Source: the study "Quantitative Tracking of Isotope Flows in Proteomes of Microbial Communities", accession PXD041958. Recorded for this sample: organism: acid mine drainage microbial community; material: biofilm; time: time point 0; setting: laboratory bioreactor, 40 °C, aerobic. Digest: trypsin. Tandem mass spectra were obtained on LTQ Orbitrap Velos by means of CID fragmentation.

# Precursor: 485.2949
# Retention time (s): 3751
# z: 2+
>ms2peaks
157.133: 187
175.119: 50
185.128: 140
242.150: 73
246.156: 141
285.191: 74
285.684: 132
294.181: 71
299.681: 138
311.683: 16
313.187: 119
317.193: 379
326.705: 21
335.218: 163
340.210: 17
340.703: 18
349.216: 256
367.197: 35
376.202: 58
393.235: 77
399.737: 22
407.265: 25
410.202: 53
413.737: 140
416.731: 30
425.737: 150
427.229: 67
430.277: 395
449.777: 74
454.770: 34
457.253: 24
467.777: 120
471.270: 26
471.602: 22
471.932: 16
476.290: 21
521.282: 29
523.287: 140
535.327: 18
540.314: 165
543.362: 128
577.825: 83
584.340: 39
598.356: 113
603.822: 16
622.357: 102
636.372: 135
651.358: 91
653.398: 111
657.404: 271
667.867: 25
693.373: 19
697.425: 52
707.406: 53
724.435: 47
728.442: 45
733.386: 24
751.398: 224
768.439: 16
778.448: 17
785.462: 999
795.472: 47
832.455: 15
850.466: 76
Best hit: ALGANLLAAR
Probability correct: 0.99
Runners-up: n/a
Formula: C42H76N14O12
Intensity explained: 62%
Bonds covered: 9 of 9
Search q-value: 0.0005
Observed mass: 968.575 Da
Order not fixed by the main ion series: none
What each peak is:
- 157.13: a2
- 175.12: y1
- 185.13: b2
- 242.15: b3
- 246.16: y2
- 285.19: a4
- 313.19: b4
- 317.19: y3
- 393.24: y8^2
- 410.20: b5-NH3
- 427.23: b5
- 430.28: y4
- 449.78: y9^2
- 476.29: p-H2O^2
- 523.29: b6-NH3
- 540.31: b6
- 543.36: y5
- 636.37: b7-NH3
- 653.40: b7
- 657.40: y6
- 707.41: b8-NH3
- 724.44: b8
- 728.44: y7
- 768.44: y8-NH3
- 778.45: b9-NH3
- 785.46: y8
- 795.47: b9